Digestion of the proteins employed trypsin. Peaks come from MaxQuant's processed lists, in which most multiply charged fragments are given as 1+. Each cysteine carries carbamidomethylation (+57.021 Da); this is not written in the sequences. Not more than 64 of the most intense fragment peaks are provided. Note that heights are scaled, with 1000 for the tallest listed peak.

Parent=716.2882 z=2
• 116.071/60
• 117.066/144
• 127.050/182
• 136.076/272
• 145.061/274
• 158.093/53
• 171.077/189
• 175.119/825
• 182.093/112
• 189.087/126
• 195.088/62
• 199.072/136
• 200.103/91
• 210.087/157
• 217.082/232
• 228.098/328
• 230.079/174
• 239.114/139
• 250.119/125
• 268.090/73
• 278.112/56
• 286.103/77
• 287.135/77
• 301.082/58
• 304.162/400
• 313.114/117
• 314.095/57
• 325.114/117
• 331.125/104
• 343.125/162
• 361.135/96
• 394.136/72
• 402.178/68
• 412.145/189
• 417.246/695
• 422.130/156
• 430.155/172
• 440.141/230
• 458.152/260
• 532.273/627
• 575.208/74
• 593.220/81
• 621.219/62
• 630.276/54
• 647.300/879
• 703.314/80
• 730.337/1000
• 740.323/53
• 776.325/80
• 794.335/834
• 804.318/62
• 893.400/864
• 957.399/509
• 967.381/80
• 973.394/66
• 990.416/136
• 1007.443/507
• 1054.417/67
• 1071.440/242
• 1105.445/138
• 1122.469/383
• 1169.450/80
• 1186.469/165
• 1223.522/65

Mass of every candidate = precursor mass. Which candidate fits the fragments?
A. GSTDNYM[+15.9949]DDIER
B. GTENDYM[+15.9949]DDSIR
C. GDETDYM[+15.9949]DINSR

GSTDNYM[+15.9949]DDIER, candidate A. Per candidate, the matched b and y ions number 11 for A, 1 for B and 2 for C.

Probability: 99%
Peak assignments: y1 at 175.119, y2 at 304.162, y3 at 417.246, y4 at 532.273, y5 at 647.300, y6 at 794.335, y7 at 957.399, y8 at 1071.440, y9 at 1186.469, b2 at 145.061, b4 at 361.135, y1-NH3 at 158.093, y2-NH3 at 287.135, y5-NH3 at 630.276, y6-CH4SO at 730.337, y6-H2O at 776.325, y7-CH4SO at 893.400, y8-CH4SO at 1007.443, y8-NH3 at 1054.417, y9-CH4SO at 1122.469, y9-NH3 at 1169.450, y10-CH4SO at 1223.522, b2-H2O at 127.050, b3-H2O at 228.098, b4-H2O at 343.125, b5-NH3 at 458.152, b6-NH3 at 621.219, a2 at 117.066, int ST-H2O at 171.077, int ST at 189.087, int TD-H2O at 199.072, int TD at 217.082, int DN at 230.079, int NY-CO at 250.119, int NY at 278.112, int TDN-H2O at 313.114, int TDN at 331.125, Imm-Y at 136.076